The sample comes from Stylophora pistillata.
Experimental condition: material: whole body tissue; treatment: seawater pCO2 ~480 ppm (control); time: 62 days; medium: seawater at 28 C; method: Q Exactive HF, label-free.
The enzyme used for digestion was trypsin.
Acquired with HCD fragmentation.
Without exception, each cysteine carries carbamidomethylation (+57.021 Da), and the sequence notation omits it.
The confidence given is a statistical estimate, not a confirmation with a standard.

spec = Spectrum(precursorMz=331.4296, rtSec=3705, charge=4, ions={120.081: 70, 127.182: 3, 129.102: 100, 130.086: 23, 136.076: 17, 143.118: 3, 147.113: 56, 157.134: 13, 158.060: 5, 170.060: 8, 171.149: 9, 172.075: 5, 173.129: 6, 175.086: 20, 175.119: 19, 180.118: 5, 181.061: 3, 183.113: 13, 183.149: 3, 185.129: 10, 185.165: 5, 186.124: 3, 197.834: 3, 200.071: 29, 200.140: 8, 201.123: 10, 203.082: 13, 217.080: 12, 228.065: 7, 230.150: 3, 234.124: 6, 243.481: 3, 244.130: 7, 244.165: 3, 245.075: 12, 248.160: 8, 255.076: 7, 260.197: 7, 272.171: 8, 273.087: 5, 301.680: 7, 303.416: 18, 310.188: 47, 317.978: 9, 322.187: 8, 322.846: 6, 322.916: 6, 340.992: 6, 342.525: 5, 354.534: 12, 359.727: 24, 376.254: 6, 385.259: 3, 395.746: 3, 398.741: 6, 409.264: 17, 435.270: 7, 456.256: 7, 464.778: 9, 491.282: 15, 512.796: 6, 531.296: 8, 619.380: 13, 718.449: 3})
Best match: NFDEVVKDKTK (confidence 0.99)
Modified residues: none | Precursor mass error: +1.1 ppm | Species: Stylophora pistillata | Precursor neutral mass: 1321.689 Da | Residues whose order the peaks leave open: N1-F2, D3-E4
Matched peaks:
129.102 → y1-H2O
120.081 → imm(F)
147.113 → y1
310.188 → y5++
359.727 → y6++
130.086 → y1-NH3
409.264 → y7++
491.282 → y4
619.380 → y5
245.075 → int DE
354.534 → y9+++
464.778 → y8-H2O++
248.160 → y2
531.296 → y9++
301.680 → y5-NH3++
244.130 → int KD
234.124 → a2
376.254 → y3
180.118 → y3-NH3++
230.150 → y2-H2O
718.449 → y6